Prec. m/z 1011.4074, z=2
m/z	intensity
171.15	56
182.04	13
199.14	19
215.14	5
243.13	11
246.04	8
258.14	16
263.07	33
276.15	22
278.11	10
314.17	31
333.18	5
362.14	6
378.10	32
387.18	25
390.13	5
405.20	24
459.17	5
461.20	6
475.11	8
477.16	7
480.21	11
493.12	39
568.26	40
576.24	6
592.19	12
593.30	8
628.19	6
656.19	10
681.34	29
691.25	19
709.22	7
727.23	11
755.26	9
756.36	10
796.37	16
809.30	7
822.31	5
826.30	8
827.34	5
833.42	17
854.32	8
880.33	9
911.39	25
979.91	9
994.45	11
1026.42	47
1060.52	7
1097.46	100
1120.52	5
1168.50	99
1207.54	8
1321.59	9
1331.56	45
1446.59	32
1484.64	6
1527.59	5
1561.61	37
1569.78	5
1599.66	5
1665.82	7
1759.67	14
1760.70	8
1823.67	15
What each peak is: y_2+ 276.15, y_3+ 405.20, y_4+ 568.26, y_5+ 681.34, y_6+ 796.37, y_7+ 911.39, y_8+ 1026.42, y_9+ 1097.46, y_10+ 1168.50, y_11+ 1331.56, y_12+ 1446.59, y_13+ 1561.61, y_15+ 1823.67, b_2+ 199.14, b_3+ 314.17, b_4+ 461.20, b_5+ 576.24, b_6+ 691.25, b_7+ 854.32, y_2-H2O+ 258.14, y_3-H2O+ 387.18, y_15-CH4SO+ 1759.67, a_2+ 171.15, int. DM[+15.9949] 263.07, int. VDM[+15.9949] 362.14, int. DM[+15.9949]D 378.10, int. DDDL 459.17, int. VDM[+15.9949]D 477.16, int. DM[+15.9949]DD 493.12
Top hit: VVDM[+15.9949]DDYAADDDLYEEK 0.99
Mods: oxidation on M4 | Error: -4.6 ppm | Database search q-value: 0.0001 | Neutral mass: 2020.800 Da

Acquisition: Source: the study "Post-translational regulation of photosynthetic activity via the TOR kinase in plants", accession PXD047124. The specimen is from Nicotiana benthamiana. Sample details: material: leaf; treatment: biotin labelling; extract: streptavidin enrichment of biotinylated proteins. The peptides result from digestion with trypsin. Mass spectrometer Q Exactive, fragmentation HCD.